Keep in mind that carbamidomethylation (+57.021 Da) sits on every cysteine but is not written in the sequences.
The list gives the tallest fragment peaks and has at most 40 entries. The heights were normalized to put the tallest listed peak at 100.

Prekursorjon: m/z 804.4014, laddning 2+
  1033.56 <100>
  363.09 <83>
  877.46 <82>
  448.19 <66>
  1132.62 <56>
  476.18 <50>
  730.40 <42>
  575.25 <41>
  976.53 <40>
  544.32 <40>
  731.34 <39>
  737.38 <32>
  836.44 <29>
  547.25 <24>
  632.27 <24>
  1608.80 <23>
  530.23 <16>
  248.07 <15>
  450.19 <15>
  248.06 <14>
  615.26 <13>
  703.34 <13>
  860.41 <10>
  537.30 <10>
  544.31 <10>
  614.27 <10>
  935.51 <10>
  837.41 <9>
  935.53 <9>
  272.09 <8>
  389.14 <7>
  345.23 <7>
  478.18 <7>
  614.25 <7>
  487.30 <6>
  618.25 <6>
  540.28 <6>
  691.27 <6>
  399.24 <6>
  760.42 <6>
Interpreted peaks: y3+ +VAR = 345.23; y5+ +AA = 487.30; y6+ +G = 544.32; y7+ +W = 730.40; y8+ +F = 877.46; y9+ +V = 976.53; y10+ +G = 1033.56; y11+ +V = 1132.62; b2+ +SC = 248.07; b3+ +D = 363.09; b4+ +I = 476.18; b5+ +V = 575.25; b6+ +G = 632.27; b7+ +V = 731.34; y4-NH3+ = 399.24; b6-H2O+ = 614.27; b8-H2O+ = 860.41; a4+ = 448.19; a5+ = 547.25; a7+ = 703.34; CDI internal = 389.14
Candidate peptides: {"SCDIVGVFWGAAVAR": "99%"}
Precursor error: -2.7 ppm | Explained intensity: 76% | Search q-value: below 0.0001 | Protein: Quinone oxidoreductase (CCNA_00095, A0A0H3C4H1) | Position in protein: 263-277 | Species: Caulobacter vibrioides | Precursor neutral mass: 1606.788 Da | Residues the ladder does not order: S1-C2, V13-R15

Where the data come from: The sample derives from Caulobacter vibrioides NA1000. Conditions of this sample: strain: NA1000; material: whole cells. Digested with trypsin. The measurements were made on timsTOF Pro.